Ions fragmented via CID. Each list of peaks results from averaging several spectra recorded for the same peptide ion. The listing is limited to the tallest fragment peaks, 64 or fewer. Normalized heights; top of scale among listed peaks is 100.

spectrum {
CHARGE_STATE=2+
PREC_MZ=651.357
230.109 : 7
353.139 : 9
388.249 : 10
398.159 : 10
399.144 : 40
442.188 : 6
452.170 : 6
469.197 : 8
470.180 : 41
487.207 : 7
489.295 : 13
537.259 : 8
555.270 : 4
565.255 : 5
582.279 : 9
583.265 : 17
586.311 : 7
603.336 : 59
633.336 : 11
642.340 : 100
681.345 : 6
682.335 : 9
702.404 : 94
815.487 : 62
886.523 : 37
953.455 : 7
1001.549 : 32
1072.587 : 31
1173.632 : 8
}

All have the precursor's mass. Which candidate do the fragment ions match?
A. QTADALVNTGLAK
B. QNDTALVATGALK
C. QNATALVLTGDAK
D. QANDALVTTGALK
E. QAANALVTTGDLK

Option A.

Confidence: high, 99%
Assignments: 230.109 -> b2+, 388.249 -> y4+, 398.159 -> b4-H2O+, 399.144 -> b4-NH3+, 469.197 -> b5-H2O+, 470.180 -> b5-NH3+, 487.207 -> b5+, 489.295 -> y5+, 582.279 -> b6-H2O+, 583.265 -> b6-NH3+, 586.311 -> y6-NH3+, 603.336 -> y6+, 642.340 -> precursor-H2O++, 681.345 -> b7-H2O+, 682.335 -> b7-NH3+, 702.404 -> y7+, 815.487 -> y8+, 886.523 -> y9+, 953.455 -> b10-H2O+, 1001.549 -> y10+, 1072.587 -> y11+, 1173.632 -> y12+